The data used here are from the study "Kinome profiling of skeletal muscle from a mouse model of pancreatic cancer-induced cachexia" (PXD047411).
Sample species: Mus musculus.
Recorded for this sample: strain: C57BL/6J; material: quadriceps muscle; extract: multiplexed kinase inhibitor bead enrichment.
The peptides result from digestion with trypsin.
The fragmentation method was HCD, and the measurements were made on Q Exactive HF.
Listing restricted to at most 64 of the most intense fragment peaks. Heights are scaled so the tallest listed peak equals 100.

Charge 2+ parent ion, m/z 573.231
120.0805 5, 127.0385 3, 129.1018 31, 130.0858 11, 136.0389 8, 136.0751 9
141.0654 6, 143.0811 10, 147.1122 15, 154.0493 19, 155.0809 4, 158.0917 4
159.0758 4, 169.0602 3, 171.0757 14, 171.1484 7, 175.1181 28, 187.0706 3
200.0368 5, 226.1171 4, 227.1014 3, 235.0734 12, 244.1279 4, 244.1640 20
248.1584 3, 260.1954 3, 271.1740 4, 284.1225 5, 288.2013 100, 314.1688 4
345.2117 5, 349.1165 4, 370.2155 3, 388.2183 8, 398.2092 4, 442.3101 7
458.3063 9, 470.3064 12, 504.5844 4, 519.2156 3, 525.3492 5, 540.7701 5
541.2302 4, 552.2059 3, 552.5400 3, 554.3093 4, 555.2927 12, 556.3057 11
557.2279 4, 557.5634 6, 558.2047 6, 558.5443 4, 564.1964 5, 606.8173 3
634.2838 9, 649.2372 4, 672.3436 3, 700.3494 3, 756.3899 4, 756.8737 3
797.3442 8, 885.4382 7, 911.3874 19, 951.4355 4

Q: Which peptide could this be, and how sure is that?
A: SM(ox)NYC(cam)ETPK - very high

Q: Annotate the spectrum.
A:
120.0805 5 ?, 127.0385 3 ?, 129.1018 31 y1-H2O, 130.0858 11 y1-NH3, 136.0389 8 ?, 136.0751 9 immonium Y
141.0654 6 ?, 143.0811 10 ?, 147.1122 15 y1, 154.0493 19 ?, 155.0809 4 ?, 158.0917 4 ?
159.0758 4 ?, 169.0602 3 ?, 171.0757 14 b2-CH4SO, 171.1484 7 ?, 175.1181 28 ?, 187.0706 3 ?
200.0368 5 ?, 226.1171 4 ?, 227.1014 3 ?, 235.0734 12 b2, 244.1279 4 ?, 244.1640 20 y2
248.1584 3 ?, 260.1954 3 ?, 271.1740 4 ?, 284.1225 5 ?, 288.2013 100 ?, 314.1688 4 ?
345.2117 5 y3, 349.1165 4 b3, 370.2155 3 ?, 388.2183 8 ?, 398.2092 4 ?, 442.3101 7 ?
458.3063 9 ?, 470.3064 12 ?, 504.5844 4 ?, 519.2156 3 ?, 525.3492 5 ?, 540.7701 5 ?
541.2302 4 precursor-CH4SO^2+, 552.2059 3 ?, 552.5400 3 ?, 554.3093 4 ?, 555.2927 12 ?, 556.3057 11 ?
557.2279 4 ?, 557.5634 6 ?, 558.2047 6 ?, 558.5443 4 ?, 564.1964 5 ?, 606.8173 3 ?
634.2838 9 y5, 649.2372 4 ?, 672.3436 3 ?, 700.3494 3 ?, 756.3899 4 ?, 756.8737 3 ?
797.3442 8 y6, 885.4382 7 ?, 911.3874 19 y7, 951.4355 4 ?